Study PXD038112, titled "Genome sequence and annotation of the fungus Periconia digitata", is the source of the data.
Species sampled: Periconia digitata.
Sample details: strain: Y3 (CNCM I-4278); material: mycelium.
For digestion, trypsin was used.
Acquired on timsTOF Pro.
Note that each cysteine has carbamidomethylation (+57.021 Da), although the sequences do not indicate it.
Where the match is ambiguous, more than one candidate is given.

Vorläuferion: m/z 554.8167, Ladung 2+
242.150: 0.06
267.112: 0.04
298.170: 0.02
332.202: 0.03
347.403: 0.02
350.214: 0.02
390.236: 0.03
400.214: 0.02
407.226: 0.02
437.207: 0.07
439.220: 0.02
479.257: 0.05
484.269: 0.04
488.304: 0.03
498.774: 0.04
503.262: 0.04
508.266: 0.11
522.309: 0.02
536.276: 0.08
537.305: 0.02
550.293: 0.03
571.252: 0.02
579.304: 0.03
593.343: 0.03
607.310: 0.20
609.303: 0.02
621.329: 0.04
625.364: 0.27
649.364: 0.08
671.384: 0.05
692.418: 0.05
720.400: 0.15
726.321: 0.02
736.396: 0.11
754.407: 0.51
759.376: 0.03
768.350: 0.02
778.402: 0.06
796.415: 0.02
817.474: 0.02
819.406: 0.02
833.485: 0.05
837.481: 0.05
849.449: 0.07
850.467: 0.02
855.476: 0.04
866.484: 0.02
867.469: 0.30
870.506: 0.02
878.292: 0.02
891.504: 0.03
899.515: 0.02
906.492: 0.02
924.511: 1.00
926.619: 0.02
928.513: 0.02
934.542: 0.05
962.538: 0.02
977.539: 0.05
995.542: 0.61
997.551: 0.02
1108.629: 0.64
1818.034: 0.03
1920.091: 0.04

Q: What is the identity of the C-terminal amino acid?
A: K, lysine.

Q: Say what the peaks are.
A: 488.304 is y4; 625.364 is y5; 754.407 is y6; 924.511 is y8; 995.542 is y9; 242.150 is b3; 484.269 is b5; 621.329 is b6; 720.400 is b7; 833.485 is b8; 962.538 is b9; 736.396 is y6-H2O; 850.467 is y7-NH3; 906.492 is y8-H2O; 977.539 is y9-H2O; 1108.629 is parent; 479.257 is internal IEHV

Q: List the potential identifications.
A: LAGIEHVLEK
Assignment confidence: firm, 99%

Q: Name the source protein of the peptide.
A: Zn(2)-C6 fungal-type domain-containing protein (PDIGIT_LOCUS200, A0A9W4XG00), residues 79 to 88.

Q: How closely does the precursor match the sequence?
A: m/z calculated: 554.8217. Resulting error: -9.0 ppm.